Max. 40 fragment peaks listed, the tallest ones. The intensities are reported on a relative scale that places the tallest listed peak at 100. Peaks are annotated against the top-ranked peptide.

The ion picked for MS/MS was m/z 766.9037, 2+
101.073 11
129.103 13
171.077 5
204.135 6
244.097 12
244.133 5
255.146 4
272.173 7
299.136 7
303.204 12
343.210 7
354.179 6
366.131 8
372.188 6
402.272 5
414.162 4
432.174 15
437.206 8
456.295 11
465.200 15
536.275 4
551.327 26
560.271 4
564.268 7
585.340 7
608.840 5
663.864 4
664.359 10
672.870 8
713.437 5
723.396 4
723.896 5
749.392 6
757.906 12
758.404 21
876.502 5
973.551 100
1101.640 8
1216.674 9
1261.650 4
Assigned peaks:
y2	272.173
y3	343.210
y4	456.295
y5	585.340
y6	713.437
y7	876.502
y8	973.551
y9	1101.640
y9 2+	551.327
y10	1216.674
y10 2+	608.840
y11 2+	672.870
y12 2+	723.396
b4	432.174
b5	560.271
b11	1261.650
y2-NH3	255.146
y11-H2O 2+	663.864
y11-NH3 2+	664.359
b2-H2O	171.077
b3-H2O	299.136
b4-H2O	414.162
precursor-H2O 2+	757.906
precursor-NH3 2+	758.404
int(DK)	244.133
int(QDK)	372.188
imm(Q)	101.073
y12 2+ M+1	723.896
Best hit: STQDKPYKEIAPR
Confidence: 90%
Could also be: none close
Elemental formula: C67H109N19O22
Precursor mass error: -4.3 ppm
Bond coverage: 11 of 12
Protein's organism: Nitratidesulfovibrio vulgaris
Observed mass: 1531.793 Da

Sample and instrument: Organisms in this study: Nitratidesulfovibrio vulgaris str. Hildenborough and Methanococcus maripaludis S2. Sample conditions: material: whole cells; medium: CCMA medium, anaerobic, 37 °C; time: stationary phase. For digestion, trypsin was used. Spectra were recorded on Orbitrap Exploris 480 using HCD fragmentation.